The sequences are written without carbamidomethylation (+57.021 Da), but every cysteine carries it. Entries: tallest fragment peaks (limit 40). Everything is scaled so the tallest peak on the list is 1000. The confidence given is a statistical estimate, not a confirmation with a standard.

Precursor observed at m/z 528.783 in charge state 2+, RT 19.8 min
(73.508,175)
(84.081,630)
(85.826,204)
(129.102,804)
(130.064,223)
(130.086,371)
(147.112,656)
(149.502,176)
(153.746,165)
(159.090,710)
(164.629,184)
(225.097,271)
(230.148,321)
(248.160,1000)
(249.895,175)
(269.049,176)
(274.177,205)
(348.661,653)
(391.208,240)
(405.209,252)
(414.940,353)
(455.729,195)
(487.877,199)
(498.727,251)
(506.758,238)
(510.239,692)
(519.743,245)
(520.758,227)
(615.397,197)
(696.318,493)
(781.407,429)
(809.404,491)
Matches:
- SREHWLTK (firm, 99%)
Chemical formula: C47H73N15O13
Calculated mass: 1055.5512 Da
Share of listed intensity explained: 66%
Protein match: Acetyltransferase (BATR1942_16980, A0ABM5M292)
Location: 182-189
Organism: Bacillus atrophaeus
Order not fixed by the main ion series: S1-H4
Fragment annotation: 147.112 y1; 248.160 y2; 510.239 b4; 696.318 b5; 348.661 b5²⁺; 809.404 b6; 405.209 b6²⁺; 455.729 b7²⁺; 129.102 y1-H2O; 130.086 y1-NH3; 230.148 y2-H2O; 781.407 a6; 84.081 imm(K-NH3); 159.090 imm(W)

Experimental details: Sample source (organism): Bacillus atrophaeus ATCC 9372. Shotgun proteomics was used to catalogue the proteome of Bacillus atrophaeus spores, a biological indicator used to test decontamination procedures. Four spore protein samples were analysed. The sample: strain: ATCC 9372; material: spores; extract: SDS-PAGE single band, trypsin digest. Enzyme: trypsin. Note that the instrument was Q Exactive HF.